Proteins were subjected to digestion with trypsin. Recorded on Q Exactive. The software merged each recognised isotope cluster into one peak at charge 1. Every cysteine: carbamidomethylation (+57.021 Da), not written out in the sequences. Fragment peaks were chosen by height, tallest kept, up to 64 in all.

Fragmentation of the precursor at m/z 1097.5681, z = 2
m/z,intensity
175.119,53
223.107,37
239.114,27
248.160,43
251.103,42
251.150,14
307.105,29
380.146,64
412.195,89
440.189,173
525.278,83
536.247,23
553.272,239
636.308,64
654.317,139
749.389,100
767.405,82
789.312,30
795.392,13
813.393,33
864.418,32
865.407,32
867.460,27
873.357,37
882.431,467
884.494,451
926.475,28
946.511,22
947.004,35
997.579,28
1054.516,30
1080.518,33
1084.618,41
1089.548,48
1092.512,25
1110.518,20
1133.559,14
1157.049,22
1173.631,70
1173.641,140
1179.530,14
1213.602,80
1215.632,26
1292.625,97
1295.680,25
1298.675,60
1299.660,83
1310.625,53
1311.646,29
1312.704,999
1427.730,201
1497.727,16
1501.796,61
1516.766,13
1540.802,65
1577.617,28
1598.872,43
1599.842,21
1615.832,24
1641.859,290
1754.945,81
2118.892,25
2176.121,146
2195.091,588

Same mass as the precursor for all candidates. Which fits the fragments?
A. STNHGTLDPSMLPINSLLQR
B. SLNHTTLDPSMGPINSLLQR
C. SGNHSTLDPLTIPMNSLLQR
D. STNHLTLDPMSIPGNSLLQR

D: STNHLTLDPMSIPGNSLLQR.

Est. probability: 0.99
Assigned peaks: [(175.119, "y1"), (251.150, "internal HL"), (412.195, "a4"), (440.189, "b4"), (525.278, "a5"), (536.247, "b5-NH3"), (553.272, "b5"), (636.308, "b6-H2O"), (654.317, "b6"), (749.389, "b7-H2O"), (767.405, "b7"), (864.418, "b8-H2O"), (865.407, "b8-NH3"), (867.460, "y8-NH3"), (882.431, "b8"), (884.494, "y8"), (946.511, "y17(2+)"), (997.579, "y9"), (1084.618, "y10"), (1092.512, "b10-H2O"), (1110.518, "b10"), (1292.625, "b12-H2O"), (1295.680, "y12-NH3"), (1312.704, "y12"), (1427.730, "y13"), (1540.802, "y14"), (1641.859, "y15"), (1754.945, "y16")]